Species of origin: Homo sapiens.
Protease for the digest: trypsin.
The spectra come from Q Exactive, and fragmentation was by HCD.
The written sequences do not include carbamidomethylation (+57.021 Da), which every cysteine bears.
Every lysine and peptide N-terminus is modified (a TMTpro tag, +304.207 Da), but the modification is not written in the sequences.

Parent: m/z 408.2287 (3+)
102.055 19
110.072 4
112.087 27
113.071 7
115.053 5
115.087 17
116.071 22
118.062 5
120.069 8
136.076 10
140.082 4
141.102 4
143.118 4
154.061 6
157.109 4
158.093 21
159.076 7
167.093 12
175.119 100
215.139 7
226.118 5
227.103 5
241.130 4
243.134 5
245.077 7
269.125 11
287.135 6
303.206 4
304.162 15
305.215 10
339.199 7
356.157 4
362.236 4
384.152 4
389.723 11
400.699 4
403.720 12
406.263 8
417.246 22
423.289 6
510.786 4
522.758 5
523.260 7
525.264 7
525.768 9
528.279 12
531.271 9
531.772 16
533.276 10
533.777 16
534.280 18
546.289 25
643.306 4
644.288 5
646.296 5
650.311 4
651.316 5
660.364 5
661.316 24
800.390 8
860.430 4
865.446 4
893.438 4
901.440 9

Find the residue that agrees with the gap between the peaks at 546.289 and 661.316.
Observed 115.027, residue mass 115.027, matched to aspartate (D).

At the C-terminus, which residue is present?
R, that is, arginine.

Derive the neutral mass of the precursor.
It comes to 1221.664 Da, via (m/z − 1.00728) × 3.

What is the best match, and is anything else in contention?
TRDELER (confident)

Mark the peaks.
175.12	y1
112.09	immonium R-NH3
546.29	y4
661.32	y5
417.25	y3
158.09	y1-NH3
102.06	immonium E
304.16	y2
528.28	y4-H2O
403.72	b4^2
305.22	tag ion
800.39	y6-NH3
406.26	b1
339.20	b3^2
245.08	int. DE
215.14	int. EL-CO
287.14	y2-NH3
243.13	int. EL
644.29	y5-NH3
660.36	b3-NH3
157.11	y1-H2O
400.70	y6-NH3^2
643.31	y5-H2O

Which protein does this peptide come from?
Merlin (NF2, P35240), residues 352 to 358; it is shared, with other genes numbering 1.

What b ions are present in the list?
b1, b3 and b4.